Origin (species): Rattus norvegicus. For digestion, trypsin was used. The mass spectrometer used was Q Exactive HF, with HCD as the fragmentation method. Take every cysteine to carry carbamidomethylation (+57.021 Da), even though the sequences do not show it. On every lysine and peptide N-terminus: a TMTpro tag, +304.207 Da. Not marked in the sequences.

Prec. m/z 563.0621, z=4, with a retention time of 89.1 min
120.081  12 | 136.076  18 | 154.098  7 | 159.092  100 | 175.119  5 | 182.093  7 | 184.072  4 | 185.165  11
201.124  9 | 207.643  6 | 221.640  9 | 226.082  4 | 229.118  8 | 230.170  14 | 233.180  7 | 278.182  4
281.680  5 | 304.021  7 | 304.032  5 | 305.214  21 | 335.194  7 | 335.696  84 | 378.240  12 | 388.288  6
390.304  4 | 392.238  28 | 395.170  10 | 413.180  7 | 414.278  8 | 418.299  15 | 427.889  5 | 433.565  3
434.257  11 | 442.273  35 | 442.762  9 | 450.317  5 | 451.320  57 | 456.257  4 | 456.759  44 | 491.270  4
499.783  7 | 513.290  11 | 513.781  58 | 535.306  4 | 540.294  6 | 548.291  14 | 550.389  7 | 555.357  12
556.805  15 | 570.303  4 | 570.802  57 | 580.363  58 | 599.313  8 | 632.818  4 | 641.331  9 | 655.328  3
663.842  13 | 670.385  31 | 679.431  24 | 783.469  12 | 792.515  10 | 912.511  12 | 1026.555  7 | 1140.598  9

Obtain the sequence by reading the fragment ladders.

The 4+ precursor at m/z 563.0621 corresponds to a neutral mass of 2248.219 Da.

y ions read from the C-terminal end; the starting point is water plus a proton (19.018):
y1 451.320: +432.302 = K(+304.21)
y2 580.363: +129.043 = E
y3 679.431: +99.068 = V
y4 792.515: +113.084 = L/I
From the end of the y ladder to the whole peptide (MH+): 1456.71 = a gap of unknown composition

Series: b; read from: N-terminus; start: a proton (1.007):
b1 442.273: +441.266 = H with the terminal +304.21
b2 555.357: +113.084 = L/I
b3 670.385: +115.028 = D
b4 783.469: +113.084 = L/I
b5 912.511: +129.042 = E
b6 1026.555: +114.044 = N
b7 1140.598: +114.043 = N

The complement of y 792.515 lies 317.12 from b 1140.598: a mass that would fit M + W

That gives HLDLENN{317.12}LVEK; these steps do not settle the rest. L is written for L/I.

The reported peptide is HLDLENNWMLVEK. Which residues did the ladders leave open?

317.12: WM, 317.120 by calculation
Peptide mass: 2248.217 Da (calculated).

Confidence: high
Identified fragments: 159.09 (immonium W) | 335.70 (b3²⁺) | 580.36 (y2) | 513.78 (b6²⁺) | 570.80 (b7²⁺) | 451.32 (y1) | 456.76 (b5²⁺) | 442.27 (b1) | 670.39 (b3) | 392.24 (b4²⁺) | 679.43 (y3) | 305.21 (intact tag) | 663.84 (b8²⁺) | 912.51 (b5) | 783.47 (b4) | 555.36 (b2) | 792.52 (y4) | 201.12 (int LD-CO) | 1140.60 (b7) | 221.64 (b1²⁺) | 414.28 (a1) | 229.12 (int LD) | 1026.56 (b6) | 281.68 (y2-H2O²⁺) | 278.18 (b2²⁺) | 655.33 (b8-NH3²⁺)